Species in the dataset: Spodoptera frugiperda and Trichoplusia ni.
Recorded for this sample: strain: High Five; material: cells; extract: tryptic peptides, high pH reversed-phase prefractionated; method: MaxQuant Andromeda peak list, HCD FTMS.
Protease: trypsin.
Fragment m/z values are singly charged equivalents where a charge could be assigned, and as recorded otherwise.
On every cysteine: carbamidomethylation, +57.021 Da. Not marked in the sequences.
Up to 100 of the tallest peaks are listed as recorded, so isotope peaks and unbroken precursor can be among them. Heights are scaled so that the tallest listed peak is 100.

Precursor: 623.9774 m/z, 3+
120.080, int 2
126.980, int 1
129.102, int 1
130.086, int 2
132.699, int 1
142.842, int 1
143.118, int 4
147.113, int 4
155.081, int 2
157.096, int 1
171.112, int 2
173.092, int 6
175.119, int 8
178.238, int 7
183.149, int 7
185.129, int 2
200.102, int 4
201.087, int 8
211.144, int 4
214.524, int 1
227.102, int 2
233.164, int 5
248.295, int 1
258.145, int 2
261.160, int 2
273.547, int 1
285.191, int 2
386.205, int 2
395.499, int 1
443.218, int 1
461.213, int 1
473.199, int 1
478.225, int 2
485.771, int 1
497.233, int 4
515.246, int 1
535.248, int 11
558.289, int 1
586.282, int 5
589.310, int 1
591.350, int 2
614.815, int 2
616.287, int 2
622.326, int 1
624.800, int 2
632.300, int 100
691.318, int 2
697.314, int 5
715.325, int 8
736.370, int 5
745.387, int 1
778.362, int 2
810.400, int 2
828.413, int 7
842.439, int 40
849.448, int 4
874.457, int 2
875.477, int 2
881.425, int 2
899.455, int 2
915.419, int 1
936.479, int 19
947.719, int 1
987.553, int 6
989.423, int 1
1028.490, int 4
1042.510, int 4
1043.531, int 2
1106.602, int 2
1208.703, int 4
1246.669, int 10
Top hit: AESGAGIEIAEPLPGSTDR
Probability: 0.99
Modified residues: none; Elemental formula: C78H128N22O31; Calculated mass: 1868.9116 Da; Bond coverage: 12 of 18; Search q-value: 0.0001; Source protein: Heterogeneous nuclear ribonucleoprotein K isoform X1 (LOC113503775, A0A7E5WLP0); Organism: Trichoplusia ni
Peak identities: 143.118 = internal GI-28, 155.081 = internal PG, 171.112 = internal GI, 173.092 = a2, 175.119 = y1, 183.149 = internal PL-28, 185.129 = internal IA, 201.087 = b2, 211.144 = internal PL, 227.102 = internal EP, 443.218 = internal EIAE, 473.199 = b6, 478.225 = y4, 535.248 = y5, 558.289 = a7, 586.282 = b7, 632.300 = y6, 697.314 = b8-18, 715.325 = b8, 745.387 = y7, 810.400 = b9-18, 828.413 = b9, 842.439 = y8, 881.425 = b10-18, 899.455 = b10, 1028.490 = b11, 1042.510 = y10